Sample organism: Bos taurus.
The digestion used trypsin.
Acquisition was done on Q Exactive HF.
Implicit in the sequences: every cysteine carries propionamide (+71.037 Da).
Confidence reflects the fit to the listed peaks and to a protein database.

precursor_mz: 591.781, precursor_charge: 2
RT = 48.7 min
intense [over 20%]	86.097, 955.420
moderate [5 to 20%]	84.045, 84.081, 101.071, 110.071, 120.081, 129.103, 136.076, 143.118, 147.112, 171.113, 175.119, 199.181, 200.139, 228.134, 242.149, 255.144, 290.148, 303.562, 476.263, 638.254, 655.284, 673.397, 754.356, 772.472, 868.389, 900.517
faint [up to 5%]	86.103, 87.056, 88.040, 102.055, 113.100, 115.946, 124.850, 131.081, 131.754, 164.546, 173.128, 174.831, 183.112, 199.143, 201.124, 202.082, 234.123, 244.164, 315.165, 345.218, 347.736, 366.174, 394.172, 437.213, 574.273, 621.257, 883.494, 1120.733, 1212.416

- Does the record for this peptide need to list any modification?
  Yes. Modification entry: dioxidation on W7.

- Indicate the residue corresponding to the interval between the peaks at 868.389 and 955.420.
  They sit 87.031 apart, and that matches serine (S) (residue mass 87.032).

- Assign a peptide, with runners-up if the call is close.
  GGISNVW[Dioxidation]FDR (good, 90%)

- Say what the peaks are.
  86.097	immonium L/I
87.056	a2+
88.040	immonium D
120.081	immonium F
143.118	int(GI-CO)
171.113	int(GI)
173.128	int(IS-CO)
175.119	y1+
183.112	int(IS-H2O)
200.139	a3+
201.124	int(IS)
202.082	int(SN)
228.134	b3+
290.148	y2+
315.165	b4+
437.213	y3+
638.254	y4-NH3+
655.284	y4+
754.356	y5+
868.389	y6+
955.420	y7+